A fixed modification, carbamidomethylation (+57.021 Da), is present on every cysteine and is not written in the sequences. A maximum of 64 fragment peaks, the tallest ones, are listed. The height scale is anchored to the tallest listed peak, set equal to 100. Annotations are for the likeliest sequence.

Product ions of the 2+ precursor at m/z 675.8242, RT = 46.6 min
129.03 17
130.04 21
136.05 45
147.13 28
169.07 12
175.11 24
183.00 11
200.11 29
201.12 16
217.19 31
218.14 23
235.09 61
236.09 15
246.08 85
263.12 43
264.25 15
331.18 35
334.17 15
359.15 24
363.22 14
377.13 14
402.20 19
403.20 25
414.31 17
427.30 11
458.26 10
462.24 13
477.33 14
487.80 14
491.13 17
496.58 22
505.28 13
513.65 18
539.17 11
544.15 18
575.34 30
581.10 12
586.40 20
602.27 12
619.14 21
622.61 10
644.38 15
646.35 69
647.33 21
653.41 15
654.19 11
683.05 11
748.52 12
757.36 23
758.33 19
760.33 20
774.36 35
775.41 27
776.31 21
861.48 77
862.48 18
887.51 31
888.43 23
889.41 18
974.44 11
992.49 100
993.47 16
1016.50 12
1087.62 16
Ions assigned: 147.13 = y1 +K | 331.18 = y3 +IA | 402.20 = y4 +A | 646.35 = y6 +DE | 760.33 = y7 +N | 861.48 = y8 +T | 992.49 = y9 +M | 246.08 = b3 +GGM | 359.15 = b4 +I | 129.03 = y1-H2O | 130.04 = y1-NH3 | 200.11 = y2-H2O | 974.44 = y9-H2O | 462.24 = a5 | 218.14 = y2 or a3 | 862.48 = y8 iso1 | 993.47 = y9 iso1
Matches:
1. GGMIMTNDEAIAK 99%
Mods: none | Chemical formula: C55H95N15O20S2 | Mass error: +1.4 ppm | Protein match: Serine hydroxymethyltransferase (glyA, A0A7Y7QY00) | Observed mass: 1349.634 Da

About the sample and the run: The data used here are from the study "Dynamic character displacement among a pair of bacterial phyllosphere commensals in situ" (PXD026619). Organisms in this study: Rhizobium sp. Leaf68 and Sphingomonas sp. Leaf257. The digestion used trypsin. Instrument: Orbitrap Fusion, HCD. Fragment m/z values are accurate only to about 0.5.